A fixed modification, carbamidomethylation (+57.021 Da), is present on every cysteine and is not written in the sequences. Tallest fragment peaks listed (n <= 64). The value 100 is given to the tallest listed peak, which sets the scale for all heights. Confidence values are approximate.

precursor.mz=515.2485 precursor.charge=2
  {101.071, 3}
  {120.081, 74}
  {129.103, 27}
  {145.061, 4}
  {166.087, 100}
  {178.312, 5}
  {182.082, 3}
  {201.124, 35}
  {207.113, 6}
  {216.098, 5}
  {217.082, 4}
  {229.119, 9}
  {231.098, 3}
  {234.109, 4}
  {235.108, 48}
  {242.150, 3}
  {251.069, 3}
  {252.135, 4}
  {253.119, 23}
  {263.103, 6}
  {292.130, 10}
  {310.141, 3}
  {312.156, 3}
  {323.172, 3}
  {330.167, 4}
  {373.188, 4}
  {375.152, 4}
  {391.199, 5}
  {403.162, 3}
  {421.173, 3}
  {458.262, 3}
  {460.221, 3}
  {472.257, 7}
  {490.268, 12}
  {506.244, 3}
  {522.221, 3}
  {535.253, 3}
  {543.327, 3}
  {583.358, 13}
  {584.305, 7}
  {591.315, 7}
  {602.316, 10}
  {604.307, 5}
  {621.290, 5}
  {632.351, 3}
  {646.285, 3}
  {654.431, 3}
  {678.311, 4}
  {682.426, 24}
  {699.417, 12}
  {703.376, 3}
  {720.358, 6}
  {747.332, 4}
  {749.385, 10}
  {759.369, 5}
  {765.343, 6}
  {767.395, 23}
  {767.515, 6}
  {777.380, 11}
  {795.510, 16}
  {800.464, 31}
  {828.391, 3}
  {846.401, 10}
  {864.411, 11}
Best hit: DFKVTEGSF
Confidence: secure
PTMs: none
Chemical formula: C47H68N10O16
Theoretical neutral mass: 1028.4815 Da
Mass error: +0.9 ppm
Matched intensity: 65%
Taxon: Homo sapiens
Precursor neutral mass: 1028.482 Da
Explained peaks: imm F = 120.081; internal GS = 145.061; y(1) = 166.087; internal VT = 201.124; internal TE = 231.098; a(2) = 235.108; y(2) = 253.119; b(2) = 263.103; y(3)-H2O = 292.130; y(3) = 310.141; internal VTE-H2O = 312.156; internal VTE = 330.167; b(3)-H2O = 373.188; internal TEGS = 375.152; b(3) = 391.199; y(4)-H2O = 421.173; internal KVTE = 458.262; b(4)-H2O = 472.257; b(4) = 490.268; parent-H2O++ = 506.244; y(5)-H2O = 522.221; b(5) = 591.315; y(6)-H2O = 621.290; b(6) = 720.358; y(7)-H2O = 749.385; b(7)-H2O = 759.369; y(7) = 767.395; b(7) = 777.380; b(8)-H2O = 846.401; b(8) = 864.411

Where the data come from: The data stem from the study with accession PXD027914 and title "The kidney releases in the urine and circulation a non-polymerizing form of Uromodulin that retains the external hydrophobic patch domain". Source species: Homo sapiens. Sample conditions: method: Orbitrap Fusion Lumos, chymotrypsin digest, EThcD. The protease used was chymotrypsin. Dissociation method: HCD.